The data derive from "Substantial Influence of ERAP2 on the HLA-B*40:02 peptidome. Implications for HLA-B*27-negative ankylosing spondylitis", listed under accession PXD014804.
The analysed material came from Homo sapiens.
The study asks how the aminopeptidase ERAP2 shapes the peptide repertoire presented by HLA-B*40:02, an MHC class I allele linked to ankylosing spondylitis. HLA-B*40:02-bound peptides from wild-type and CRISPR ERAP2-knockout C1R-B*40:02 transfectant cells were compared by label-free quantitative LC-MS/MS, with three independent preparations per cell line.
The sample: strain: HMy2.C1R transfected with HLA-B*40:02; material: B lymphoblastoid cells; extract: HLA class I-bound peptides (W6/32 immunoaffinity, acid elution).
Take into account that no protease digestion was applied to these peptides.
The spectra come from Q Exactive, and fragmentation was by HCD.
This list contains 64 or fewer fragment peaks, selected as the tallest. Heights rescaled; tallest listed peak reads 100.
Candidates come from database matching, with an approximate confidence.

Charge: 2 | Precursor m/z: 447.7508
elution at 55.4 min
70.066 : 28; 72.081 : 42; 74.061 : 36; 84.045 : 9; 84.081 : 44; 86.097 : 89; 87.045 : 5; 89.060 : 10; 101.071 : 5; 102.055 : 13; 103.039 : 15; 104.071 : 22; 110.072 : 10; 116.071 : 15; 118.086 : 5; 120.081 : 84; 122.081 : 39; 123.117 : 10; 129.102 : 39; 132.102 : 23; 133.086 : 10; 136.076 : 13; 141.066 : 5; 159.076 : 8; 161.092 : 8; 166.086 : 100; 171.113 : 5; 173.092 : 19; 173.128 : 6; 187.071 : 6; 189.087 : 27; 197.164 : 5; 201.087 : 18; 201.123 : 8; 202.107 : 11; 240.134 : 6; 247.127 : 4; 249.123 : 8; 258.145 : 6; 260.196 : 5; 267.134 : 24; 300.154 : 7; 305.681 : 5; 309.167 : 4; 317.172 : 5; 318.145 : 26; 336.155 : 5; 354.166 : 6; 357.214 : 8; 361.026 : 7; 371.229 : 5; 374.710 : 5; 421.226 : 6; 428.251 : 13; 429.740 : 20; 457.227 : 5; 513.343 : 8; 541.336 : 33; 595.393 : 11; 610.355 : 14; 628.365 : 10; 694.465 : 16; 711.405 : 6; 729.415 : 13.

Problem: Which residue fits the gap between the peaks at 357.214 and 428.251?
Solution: Observed 71.037, residue mass 71.037, matched to alanine (A).

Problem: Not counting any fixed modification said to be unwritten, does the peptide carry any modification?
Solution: No, none.

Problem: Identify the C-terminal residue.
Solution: That is phenylalanine (F).

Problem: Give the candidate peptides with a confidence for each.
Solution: KEVAISTF, confident

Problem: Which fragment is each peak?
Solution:
  72.081 immonium V
  74.061 immonium T
  84.045 immonium E-H2O
  84.081 immonium K-NH3
  86.097 immonium L/I
  102.055 immonium E
  120.081 immonium F
  161.092 int. ST-CO
  166.086 y1
  171.113 int. VA
  173.128 int. IS-CO
  189.087 int. ST
  201.123 int. IS
  240.134 b2-H2O
  249.123 y2-H2O
  258.145 b2
  267.134 y2
  300.154 int. EVA
  305.681 b6-H2O++
  336.155 y3-H2O
  354.166 y3
  357.214 b3
  371.229 int. VAIS
  428.251 b4
  513.343 a5
  541.336 b5
  610.355 b6-H2O
  628.365 b6
  711.405 b7-H2O
  729.415 b7

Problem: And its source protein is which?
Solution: BRCA1-A complex subunit RAP80 (UIMC1, Q96RL1), residues 490 to 497.

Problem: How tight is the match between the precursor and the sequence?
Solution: The theoretical value, m/z 447.7502, yields a relative error of +1.4 ppm.